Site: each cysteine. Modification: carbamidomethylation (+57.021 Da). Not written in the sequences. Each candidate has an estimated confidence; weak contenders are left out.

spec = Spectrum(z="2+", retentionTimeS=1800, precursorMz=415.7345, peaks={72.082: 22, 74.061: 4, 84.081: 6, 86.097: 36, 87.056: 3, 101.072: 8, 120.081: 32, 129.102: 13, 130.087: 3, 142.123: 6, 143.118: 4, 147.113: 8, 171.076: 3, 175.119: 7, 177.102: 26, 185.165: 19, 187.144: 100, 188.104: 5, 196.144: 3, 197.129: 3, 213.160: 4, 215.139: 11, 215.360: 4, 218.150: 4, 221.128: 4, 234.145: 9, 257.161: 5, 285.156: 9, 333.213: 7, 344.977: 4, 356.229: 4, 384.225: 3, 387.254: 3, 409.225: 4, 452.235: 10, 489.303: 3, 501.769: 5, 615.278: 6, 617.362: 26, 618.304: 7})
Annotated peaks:
- y1, 147.113
- y2, 218.150
- y6, 618.304
- b2, 213.160
- y1-H2O, 129.102
- y1-NH3, 130.087
- a2, 185.165
- imm V, 72.082
- imm K-NH3, 84.081
- imm L/I, 86.097
Interpretation: VLGEDVAK (90%)
Modified residues: none | Formula: C36H63N9O13 | Precursor error: -0.1 ppm | Cleavages seen: 3 of 7 | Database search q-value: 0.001 | Protein match: Nodulation protein E (KAS, D8LRQ2) | Location: 392-399 | Protein's organism: Ectocarpus siliculosus | Observed mass: 829.454 Da | Stretches of unproven order: V1-L2, G3-V6

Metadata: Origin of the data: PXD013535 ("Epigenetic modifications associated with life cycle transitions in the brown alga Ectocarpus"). Organism(s): Ectocarpus siliculosus. The study surveys histone post-translational modifications in the brown alga Ectocarpus by mass spectrometry of gel-purified histones. It combines this census with ChIP-seq and RNA-seq of sporophyte and gametophyte generations to relate histone marks to generation-biased gene expression. The deposited runs are identification runs. Recorded for this sample: strain: Ec32; material: histones from isolated nuclei; extract: acid-extracted histones, SDS-PAGE gel band, protease digest. Digestion enzyme: trypsin. The peptide ions were fragmented by HCD; the mass spectrometer was Q Exactive HF-X.